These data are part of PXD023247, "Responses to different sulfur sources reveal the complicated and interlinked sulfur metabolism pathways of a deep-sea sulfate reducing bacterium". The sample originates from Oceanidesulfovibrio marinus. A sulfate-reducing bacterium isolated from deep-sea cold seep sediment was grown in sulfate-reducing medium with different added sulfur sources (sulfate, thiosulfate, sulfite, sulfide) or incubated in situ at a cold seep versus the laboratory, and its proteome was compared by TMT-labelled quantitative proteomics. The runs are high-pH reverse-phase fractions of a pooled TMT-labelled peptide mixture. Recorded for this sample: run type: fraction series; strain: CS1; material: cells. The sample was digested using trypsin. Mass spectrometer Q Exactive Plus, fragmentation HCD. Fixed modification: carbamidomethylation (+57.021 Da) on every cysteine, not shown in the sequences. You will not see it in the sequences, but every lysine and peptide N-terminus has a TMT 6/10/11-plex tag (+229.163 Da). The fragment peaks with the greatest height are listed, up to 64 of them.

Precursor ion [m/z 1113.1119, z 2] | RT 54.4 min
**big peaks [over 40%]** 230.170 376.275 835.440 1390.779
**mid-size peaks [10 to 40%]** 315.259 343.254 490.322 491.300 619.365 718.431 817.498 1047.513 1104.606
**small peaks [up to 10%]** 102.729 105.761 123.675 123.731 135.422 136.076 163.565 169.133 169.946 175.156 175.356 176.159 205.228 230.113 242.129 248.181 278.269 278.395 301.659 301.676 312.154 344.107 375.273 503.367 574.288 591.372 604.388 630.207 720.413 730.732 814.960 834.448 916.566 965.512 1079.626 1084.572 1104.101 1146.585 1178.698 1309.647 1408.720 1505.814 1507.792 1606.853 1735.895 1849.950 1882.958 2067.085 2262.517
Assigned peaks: y1 376.275, y2 491.300, y3 604.388, y4 718.431, y5 817.498, y6 916.566, y7 1079.626, y8 1178.698, y10 1390.779, y11 1505.814, y12 1606.853, y13 1735.895, y14 1882.958, b1 343.254, b2 490.322, b3 619.365, b4 720.413, b5 835.440, b7 1047.513, b8 1146.585, b9 1309.647, b10 1408.720, b11 1507.792, b14 1849.950, a1 315.259, a3 591.372, precursor-H2O(2+) 1104.101, internal-PDV 312.154, internal-PDVYV 574.288, Imm-Y 136.076, intact tag 230.170
Proposed sequence: LFETDPDVYVVNLDK
Confidence in the match: 99%
Lower-ranked matches: none close
Monoisotopic mass: 2224.2033 Da
Source protein: dTDP-glucose 4,6-dehydratase (rfbB, A0ABX6NBG7)
Protein positions: 20-34
Organism: Oceanidesulfovibrio marinus